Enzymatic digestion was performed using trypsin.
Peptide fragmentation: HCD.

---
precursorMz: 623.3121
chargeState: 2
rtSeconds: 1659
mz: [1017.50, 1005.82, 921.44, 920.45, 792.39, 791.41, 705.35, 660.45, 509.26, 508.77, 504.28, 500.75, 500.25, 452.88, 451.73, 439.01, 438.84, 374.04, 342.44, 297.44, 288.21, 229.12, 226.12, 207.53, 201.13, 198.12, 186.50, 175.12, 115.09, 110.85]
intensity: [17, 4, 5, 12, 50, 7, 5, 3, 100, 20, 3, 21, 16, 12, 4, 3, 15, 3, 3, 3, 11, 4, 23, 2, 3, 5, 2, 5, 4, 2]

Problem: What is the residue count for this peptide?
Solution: Number of residues: 11.

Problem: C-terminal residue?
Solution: Arginine, symbol R.

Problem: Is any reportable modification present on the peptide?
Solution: Yes: deamidation on Q9.

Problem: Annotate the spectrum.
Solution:
y(1)	175.12
y(2)	288.21
y(4)	504.28
y(7)	792.39
y(8)	920.45
y(9)	1017.50
y(9)++	509.26
b(2)	229.12
y(8)-H2O++	451.73
y(9)-H2O++	500.25
y(9)-NH3++	500.75
a(2)	201.13
PQ-CO internal	198.12
PQ internal	226.12

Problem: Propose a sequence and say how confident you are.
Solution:
1. IDPQSNSSQ(deam)LR - 0.95

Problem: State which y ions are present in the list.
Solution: y1, y2, y4, y7, y8 and y9.

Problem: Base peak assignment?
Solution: The ion y(9)++ gives the peak at m/z 509.26; it corresponds to the last 9 residues (PQSNSSQLR), charge 2+.

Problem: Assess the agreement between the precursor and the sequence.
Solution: The calculated m/z comes out at 623.3071, for an error of +8.0 ppm.